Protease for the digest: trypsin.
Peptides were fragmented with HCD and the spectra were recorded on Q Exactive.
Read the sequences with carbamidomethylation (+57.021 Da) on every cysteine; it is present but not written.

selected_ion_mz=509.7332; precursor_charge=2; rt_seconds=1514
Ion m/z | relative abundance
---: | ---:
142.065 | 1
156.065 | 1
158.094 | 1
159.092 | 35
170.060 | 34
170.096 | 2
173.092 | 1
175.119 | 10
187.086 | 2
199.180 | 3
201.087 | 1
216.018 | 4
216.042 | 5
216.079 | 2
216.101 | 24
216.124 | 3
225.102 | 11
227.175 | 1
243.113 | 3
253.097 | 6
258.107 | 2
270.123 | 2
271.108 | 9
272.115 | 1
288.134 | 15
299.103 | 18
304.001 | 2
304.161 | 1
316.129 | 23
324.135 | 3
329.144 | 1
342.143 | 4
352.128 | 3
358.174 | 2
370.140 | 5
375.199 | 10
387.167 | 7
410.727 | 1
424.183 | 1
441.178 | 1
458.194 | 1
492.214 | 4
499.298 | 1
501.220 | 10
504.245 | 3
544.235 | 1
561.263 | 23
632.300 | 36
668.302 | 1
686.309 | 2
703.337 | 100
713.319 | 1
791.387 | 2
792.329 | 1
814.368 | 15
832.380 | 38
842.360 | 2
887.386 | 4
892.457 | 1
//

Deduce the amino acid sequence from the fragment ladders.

The precursor m/z of 509.7332 at charge 2+ translates to a neutral mass of 1017.452 Da.

The y series goes from the C-terminus, and its starting value is water plus a proton (19.018):
y1 175.119: +156.101 = R
y2 304.161: +129.042 = E
y3 375.199: +71.038 = A
y4 504.245: +129.046 = E
y5 561.263: +57.018 = G
y6 632.300: +71.037 = A
y7 703.337: +71.037 = A
y8 832.380: +129.043 = E
From the final y ion to the whole peptide (MH+): 186.08 = W

b series, read from the N-terminus, starting from a proton (1.007):
b2 316.129: +315.122 = possibly E + W
b3 387.167: +71.038 = A

The peptide comes out as WEAAGEAER, calculated mass 1017.452 Da.

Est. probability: 99%
Ions assigned: 175.119 = y1, 304.161 = y2, 375.199 = y3, 504.245 = y4, 561.263 = y5, 632.300 = y6, 703.337 = y7, 832.380 = y8, 316.129 = b2, 387.167 = b3, 158.094 = y1-NH3, 358.174 = y3-NH3, 544.235 = y5-NH3, 686.309 = y7-NH3, 814.368 = y8-H2O, 288.134 = a2, 501.220 = precursor-NH3^2, 173.092 = int. EA-CO, 201.087 = int. EA, 258.107 = int. AGE, 329.144 = int. EAAG, 159.092 = imm W